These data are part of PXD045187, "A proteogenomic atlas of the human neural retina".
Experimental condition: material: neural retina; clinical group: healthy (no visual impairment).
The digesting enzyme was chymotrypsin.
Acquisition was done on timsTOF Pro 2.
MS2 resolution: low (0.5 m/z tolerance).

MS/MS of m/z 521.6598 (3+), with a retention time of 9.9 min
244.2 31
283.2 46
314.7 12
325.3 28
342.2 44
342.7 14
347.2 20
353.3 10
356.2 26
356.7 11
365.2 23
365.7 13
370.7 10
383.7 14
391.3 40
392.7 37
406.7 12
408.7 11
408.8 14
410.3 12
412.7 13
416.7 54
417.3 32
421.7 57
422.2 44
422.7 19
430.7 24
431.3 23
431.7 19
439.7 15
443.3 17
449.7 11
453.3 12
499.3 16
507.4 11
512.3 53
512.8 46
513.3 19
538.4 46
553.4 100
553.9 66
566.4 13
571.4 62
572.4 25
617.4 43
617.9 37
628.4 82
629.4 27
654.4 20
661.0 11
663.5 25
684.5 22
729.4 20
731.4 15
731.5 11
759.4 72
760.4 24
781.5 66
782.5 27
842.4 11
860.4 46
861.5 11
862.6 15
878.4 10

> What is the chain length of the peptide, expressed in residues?
It has 14 residues.

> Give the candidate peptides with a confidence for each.
TDIKPVKPIKAKPQ
How sure: confident, 99%
Could also be: none close

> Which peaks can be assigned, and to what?
  553.4 y10^2+ or y5-H2O
  781.5 y7
  571.4 y5
  617.4 y11^2+
  391.3 y7^2+
  244.2 y2
  572.4 y5 isotope
  684.5 y6
  654.4 b6
  443.3 y4
  731.4 y13^2+

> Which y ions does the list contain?
y2, y4, y5, y6, y7, y11 and y13.

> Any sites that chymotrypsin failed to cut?
None present.